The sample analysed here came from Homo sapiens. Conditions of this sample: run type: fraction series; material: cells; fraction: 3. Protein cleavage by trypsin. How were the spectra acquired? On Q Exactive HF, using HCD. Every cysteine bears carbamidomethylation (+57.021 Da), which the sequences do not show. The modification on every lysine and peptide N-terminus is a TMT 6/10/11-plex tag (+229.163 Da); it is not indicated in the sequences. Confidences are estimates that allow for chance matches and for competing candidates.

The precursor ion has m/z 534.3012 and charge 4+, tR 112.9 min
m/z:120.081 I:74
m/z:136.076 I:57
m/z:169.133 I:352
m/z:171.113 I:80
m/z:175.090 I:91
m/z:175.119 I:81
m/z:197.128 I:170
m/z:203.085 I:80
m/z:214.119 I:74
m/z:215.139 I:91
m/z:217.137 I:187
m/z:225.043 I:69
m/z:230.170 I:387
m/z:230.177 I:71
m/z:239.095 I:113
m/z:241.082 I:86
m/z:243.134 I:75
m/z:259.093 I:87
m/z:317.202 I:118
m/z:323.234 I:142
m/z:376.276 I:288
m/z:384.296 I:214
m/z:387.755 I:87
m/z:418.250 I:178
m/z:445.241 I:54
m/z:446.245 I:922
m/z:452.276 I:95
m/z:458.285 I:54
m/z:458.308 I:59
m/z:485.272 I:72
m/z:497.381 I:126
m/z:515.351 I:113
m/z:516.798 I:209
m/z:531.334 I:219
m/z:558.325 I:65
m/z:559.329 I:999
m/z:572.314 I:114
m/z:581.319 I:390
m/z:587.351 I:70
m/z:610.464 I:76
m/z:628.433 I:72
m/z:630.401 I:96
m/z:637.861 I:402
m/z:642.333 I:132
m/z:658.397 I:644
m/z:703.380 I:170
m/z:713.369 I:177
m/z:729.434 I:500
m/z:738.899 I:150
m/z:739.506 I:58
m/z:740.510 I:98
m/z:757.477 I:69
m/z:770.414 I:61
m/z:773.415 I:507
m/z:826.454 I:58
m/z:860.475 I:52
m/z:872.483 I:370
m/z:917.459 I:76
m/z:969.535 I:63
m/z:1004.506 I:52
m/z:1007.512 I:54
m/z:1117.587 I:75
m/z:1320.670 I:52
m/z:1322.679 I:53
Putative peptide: SELVAMLEEEELRK
ID confidence: very high
Precursor mass error: -0.0 ppm; Matched intensity: 64%; Backbone bonds with an ion: 12 of 13; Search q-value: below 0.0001; Protein match: ADP-ribosylation factor-like protein 1 (ARL1, P40616); Species: Homo sapiens; Measured neutral mass: 2133.176 Da; Order taken from the database: L12-R13
Ion assignments: 171.113 int(VA), 175.090 int(AM-CO), 203.085 int(AM), 215.139 int(EL-CO), 230.170 tag ion, 241.082 int(EE-H2O), 243.134 int(EL), 259.093 int(EE), 317.202 b1, 323.234 y3 2+, 376.276 y1, 387.755 y4 2+, 418.250 a2, 446.245 b2, 452.276 y5 2+, 515.351 y2-NH3, 516.798 y6 2+, 531.334 a3, 559.329 b3, 572.314 y7-H2O 2+, 581.319 y7 2+, 628.433 y3-NH3, 630.401 a4, 637.861 y8 2+, 658.397 b4, 703.380 y9 2+, 729.434 b5, 738.899 y10 2+, 757.477 y4-NH3, 860.475 b6